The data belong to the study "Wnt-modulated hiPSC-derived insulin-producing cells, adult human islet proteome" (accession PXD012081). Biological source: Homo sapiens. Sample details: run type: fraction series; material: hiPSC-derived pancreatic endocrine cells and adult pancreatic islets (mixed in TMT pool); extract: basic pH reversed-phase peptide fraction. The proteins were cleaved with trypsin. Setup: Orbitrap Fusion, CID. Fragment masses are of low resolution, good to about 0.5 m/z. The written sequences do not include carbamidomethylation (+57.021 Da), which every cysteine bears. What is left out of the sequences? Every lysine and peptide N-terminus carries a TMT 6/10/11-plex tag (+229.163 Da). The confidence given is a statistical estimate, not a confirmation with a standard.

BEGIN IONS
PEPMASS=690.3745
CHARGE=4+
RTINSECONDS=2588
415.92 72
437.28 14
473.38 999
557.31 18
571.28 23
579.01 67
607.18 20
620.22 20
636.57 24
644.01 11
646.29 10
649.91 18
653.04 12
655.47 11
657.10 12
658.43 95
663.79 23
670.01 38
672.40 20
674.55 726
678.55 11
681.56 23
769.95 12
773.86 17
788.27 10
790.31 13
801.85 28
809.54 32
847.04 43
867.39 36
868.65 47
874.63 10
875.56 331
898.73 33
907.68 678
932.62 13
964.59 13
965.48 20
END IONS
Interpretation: QKDDPVANM[Oxidation]EPVQGENKR, very likely, 90%
Modified residues: oxidation on M9
Formula: C108[13C]12H199N30[15N]3O38S
Calculated mass: 2757.4688 Da
Matched intensity: 53%
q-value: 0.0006
Protein's organism: Homo sapiens
Order taken from the database: Q1-D3, P5-V6, A7-N8, M9-E10, P11-R18
What each peak is: b4^2 473.38, y14^2 907.68, b3^2 415.92, y8^2 579.01, y12^2 809.54, b10^2 801.85, b6^2 571.28, b8^2 663.79